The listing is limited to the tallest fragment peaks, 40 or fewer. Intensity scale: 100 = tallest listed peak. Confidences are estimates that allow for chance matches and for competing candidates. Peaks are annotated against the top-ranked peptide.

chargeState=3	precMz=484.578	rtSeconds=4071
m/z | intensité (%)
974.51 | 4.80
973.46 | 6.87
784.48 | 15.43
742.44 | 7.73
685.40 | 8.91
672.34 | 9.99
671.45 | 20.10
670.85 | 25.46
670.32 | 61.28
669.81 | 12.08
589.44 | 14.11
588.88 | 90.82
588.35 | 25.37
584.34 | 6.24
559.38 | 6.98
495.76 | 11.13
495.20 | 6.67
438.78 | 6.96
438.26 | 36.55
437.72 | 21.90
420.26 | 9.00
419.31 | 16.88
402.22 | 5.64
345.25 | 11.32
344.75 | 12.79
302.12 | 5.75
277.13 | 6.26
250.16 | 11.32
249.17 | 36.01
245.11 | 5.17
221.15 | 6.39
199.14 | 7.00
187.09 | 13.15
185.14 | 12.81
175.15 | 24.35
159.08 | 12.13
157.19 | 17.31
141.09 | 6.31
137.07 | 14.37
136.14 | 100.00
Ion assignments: 136.14 imm(Y); 157.19 y1-H2O; 175.15 y1; 249.17 a2; 277.13 b2; 344.75 y5++; 402.22 y3-NH3; 419.31 y3; 437.72 y7++; 495.76 y8++; 588.35 y10++; 669.81 y11++
Best match: IYGEDGELRPFR
Confidence in the match: 99%
PTMs: none; Formula: C65H98N18O20; Theoretical neutral mass: 1450.7205 Da; Explained intensity: 40%; Bonds covered: 7 of 11; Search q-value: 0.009; From protein: Uncharacterized protein (AB1Y20_017270, A0AB34JK02); Location: 109-120; Species: Prymnesium parvum; Order not fixed by the main ion series: G3-E4, G6-E7, L8-R9, P10-F11

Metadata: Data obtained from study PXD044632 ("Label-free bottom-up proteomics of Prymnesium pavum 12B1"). Organism: Prymnesium parvum. The protease used was trypsin. The spectra come from Orbitrap Fusion, and fragmentation was by HCD. The fragment scans are low resolution (about ±0.5 m/z).